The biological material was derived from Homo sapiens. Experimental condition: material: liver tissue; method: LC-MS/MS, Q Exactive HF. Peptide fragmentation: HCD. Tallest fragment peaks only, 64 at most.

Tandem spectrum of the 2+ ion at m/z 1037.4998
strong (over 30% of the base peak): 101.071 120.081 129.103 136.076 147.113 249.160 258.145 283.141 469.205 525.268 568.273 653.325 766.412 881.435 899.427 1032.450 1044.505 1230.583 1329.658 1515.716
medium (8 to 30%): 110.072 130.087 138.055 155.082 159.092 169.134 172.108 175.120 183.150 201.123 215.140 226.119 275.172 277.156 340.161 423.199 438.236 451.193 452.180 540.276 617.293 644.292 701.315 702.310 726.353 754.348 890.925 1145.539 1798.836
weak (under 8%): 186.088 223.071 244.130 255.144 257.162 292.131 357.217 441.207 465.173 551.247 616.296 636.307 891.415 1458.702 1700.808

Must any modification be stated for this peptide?
The answer is no.

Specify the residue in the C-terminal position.
K (lysine).

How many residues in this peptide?
17 residues.

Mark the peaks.
mz,ion
147.113,y(1)+
275.172,y(2)+
438.236,y(3)+
525.268,y(4)+
653.325,y(5)+
766.412,y(6)+
881.435,y(7)+
1044.505,y(8)+
1230.583,y(9)+
1329.658,y(10)+
1458.702,y(11)+
1515.716,y(12)+
1700.808,y(14)+
899.427,y(15)++
277.156,b(2)+
129.103,y(1)-H2O+
130.087,y(1)-NH3+
257.162,y(2)-H2O+
258.145,y(2)-NH3+
636.307,y(5)-NH3+
890.925,y(15)-NH3++
249.160,a(2)+
155.082,int(PG)
186.088,int(GQ)
283.141,int(PGQ)
292.131,int(YQ)
340.161,int(PGQG)
469.205,int(PGQGE)
568.273,int(PGQGEV)
101.071,imm. Q
136.076,imm. Y
159.092,imm. W

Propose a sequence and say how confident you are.
YLPGQGEVWYDIQSYQK
Chance of being right: 99%

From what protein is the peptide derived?
Neutral alpha-glucosidase AB (GANAB, Q14697), residues 768 to 784.

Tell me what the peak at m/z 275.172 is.
The peak at m/z 275.172 is assigned to y(2)+, which represents the last 2 residues (QK), charge 1+.

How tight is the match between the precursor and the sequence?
+0.3 ppm, based on a calculated m/z of 1037.4995.

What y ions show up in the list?
y1, y2, y3, y4, y5, y6, y7, y8, y9, y10, y11, y12, y14 and y15.